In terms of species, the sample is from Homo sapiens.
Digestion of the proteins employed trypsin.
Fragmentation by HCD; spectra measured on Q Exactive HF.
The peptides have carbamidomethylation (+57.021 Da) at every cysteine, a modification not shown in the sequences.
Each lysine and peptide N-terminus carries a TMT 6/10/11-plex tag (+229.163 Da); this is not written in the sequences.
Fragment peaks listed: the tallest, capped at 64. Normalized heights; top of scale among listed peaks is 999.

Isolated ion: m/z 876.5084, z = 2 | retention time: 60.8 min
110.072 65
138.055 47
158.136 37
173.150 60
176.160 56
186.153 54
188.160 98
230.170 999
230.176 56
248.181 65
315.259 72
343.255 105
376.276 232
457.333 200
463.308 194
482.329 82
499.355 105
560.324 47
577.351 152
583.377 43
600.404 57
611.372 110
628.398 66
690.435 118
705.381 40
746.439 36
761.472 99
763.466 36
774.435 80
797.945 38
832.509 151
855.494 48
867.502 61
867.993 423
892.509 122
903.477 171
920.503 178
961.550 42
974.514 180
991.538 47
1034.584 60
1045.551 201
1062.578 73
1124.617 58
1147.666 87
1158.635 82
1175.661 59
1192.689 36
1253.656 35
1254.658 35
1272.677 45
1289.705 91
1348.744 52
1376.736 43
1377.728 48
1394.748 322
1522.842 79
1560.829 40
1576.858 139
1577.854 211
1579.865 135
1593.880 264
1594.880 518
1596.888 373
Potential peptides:
1) LREYEAALNSK (99%)
Mods: only the fixed ones; Molecular formula: C72[13C]8H132N18[15N]2O23; Calculated monoisotopic mass: 1750.9983 Da; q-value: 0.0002; Protein: Lamin-B1 (LMNB1, P20700); Protein positions: 135-145; Species: Homo sapiens; Residues whose order the peaks leave open: none
Annotation:
376.276: y(1)
463.308: y(2)
577.351: y(3)
690.435: y(4)
761.472: y(5)
832.509: y(6)
961.550: y(7)
1124.617: y(8)
1253.656: y(9)
705.381: y(10)(2+)
343.255: b(1)
499.355: b(2)
628.398: b(3)
920.503: b(5)
991.538: b(6)
1062.578: b(7)
1175.661: b(8)
1289.705: b(9)
1376.736: b(10)
560.324: y(3)-NH3
482.329: b(2)-NH3
611.372: b(3)-NH3
774.435: b(4)-NH3
903.477: b(5)-NH3
974.514: b(6)-NH3
1045.551: b(7)-NH3
1158.635: b(8)-NH3
1272.677: b(9)-NH3
315.259: a(1)
600.404: a(3)
892.509: a(5)
1034.584: a(7)
1147.666: a(8)
1348.744: a(10)
867.502: prec-H2O(2+)
867.993: prec-NH3(2+)
230.170: tag ion
1254.658: y(9) M+1
1377.728: b(10) M+1